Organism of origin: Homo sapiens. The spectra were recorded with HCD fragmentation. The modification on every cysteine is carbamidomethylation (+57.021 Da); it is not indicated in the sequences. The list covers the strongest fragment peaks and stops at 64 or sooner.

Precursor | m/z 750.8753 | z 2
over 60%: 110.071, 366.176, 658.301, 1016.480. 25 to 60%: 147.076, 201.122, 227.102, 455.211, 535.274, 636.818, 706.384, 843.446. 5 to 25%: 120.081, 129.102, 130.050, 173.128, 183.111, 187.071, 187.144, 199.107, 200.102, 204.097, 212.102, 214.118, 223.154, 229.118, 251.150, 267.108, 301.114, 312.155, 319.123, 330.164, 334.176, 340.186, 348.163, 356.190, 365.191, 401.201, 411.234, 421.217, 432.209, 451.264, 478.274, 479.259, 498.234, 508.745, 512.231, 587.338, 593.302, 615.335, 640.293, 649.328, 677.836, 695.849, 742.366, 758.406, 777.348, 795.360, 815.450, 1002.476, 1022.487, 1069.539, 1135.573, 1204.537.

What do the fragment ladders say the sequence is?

With a charge of 2+, the precursor at m/z 750.8753 amounts to 1499.736 Da as a neutral molecule.

Beginning at water plus a proton (19.018), read the y ions from the C-terminus:
y1 147.076: +128.058 = Q
y2 204.097: +57.021 = G
y3 319.123: +115.026 = D
y4 432.209: +113.086 = L/I
y6 658.301: +226.092 = possibly E + P (order not shown)
y7 795.360: +137.059 = H
y9 1022.487: +227.127 = possibly A + R, or L/I + N, or Q + V (order not shown)
y10 1135.573: +113.086 = L/I
From the last y ion to the intact peptide (MH+): 365.17 = unidentified residues

b ions in order from the N-terminus, measured from a proton (1.007):
b2 229.118: +228.111 = possibly D + L/I, or E + V, or M + P (order not shown)
b3 366.176: +137.058 = H
b4 479.259: +113.083 = L/I
b5 593.302: +114.043 = N
b6 706.384: +113.082 = L/I
b7 843.446: +137.062 = H
b9 1069.539: +226.093 = possibly E + P (order not shown)

These singly charged ions give only part of the sequence: [228.111]HLNLH[226.093]LDGQ. Any L could be I.

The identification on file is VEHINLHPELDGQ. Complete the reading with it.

Gap 228.111 -> VE (228.111)
Gap 226.093 -> PE (226.095)
Its calculated mass is 1499.737 Da, and the precursor gives 1499.736.

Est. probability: 0.99
Fragment matches: 658.301 -> y6+, 366.176 -> b3+, 110.071 -> imm(H), 843.446 -> b7+, 535.274 -> b9++, 147.076 -> y1+, 636.818 -> y11++, 455.211 -> int PELD, 706.384 -> b6+, 201.122 -> a2+, 227.102 -> int PE, 204.097 -> y2+, 815.450 -> a7+, 1022.487 -> y9+, 130.050 -> y1-NH3+, 340.186 -> int PEL, 1135.573 -> y10+, 593.302 -> b5+, 479.259 -> b4+, 649.328 -> b11++, 795.360 -> y7+, 478.274 -> int HINL, 432.209 -> y4+, 365.191 -> int HIN, 251.150 -> int HI, 229.118 -> b2+, 187.071 -> y2-NH3+, 640.293 -> y6-H2O+, 223.154 -> int HI-CO, 1069.539 -> b9+, 267.108 -> int EH, 199.107 -> int PE-CO, 512.231 -> int PELDG, 742.366 -> precursor-NH3++, 677.836 -> b12++, 319.123 -> y3+, 348.163 -> b3-H2O+, 777.348 -> y7-H2O+, 451.264 -> a4+, 301.114 -> y3-H2O+